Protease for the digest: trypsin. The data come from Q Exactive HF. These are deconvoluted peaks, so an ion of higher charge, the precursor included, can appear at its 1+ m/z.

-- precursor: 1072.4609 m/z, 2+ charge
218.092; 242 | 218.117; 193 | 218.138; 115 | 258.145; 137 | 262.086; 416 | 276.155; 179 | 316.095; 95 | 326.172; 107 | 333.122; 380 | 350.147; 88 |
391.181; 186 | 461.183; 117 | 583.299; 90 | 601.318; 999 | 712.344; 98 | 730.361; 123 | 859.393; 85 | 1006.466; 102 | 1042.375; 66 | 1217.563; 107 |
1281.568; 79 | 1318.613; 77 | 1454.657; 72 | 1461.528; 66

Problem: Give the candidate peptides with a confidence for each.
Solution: M[Oxidation]NAQETATGM[Oxidation]AFEEPIDEK
Conf.: 99%

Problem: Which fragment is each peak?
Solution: 276.16 y2 +EK; 391.18 y3 +D; 601.32 y5 +PI; 730.36 y6 +E; 1006.47 y8 +FE; 1281.57 y11 +GM[Oxidation]A; 262.09 b2 +M[Oxidation]N; 333.12 b3 +A; 461.18 b4 +Q; 258.15 y2-H2O; 712.34 y6-H2O; 1217.56 y11-CH4SO; 1318.61 y12-CH4SO; 316.10 b3-NH3; 326.17 internal PID

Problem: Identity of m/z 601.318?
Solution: At m/z 601.318 the ion is y5, which denotes the last 5 residues (PIDEK), charge 1+.

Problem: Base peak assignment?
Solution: What appears at m/z 601.318 is y5, namely the last 5 residues (PIDEK), charge 1+.

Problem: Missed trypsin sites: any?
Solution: Missed cleavages: none.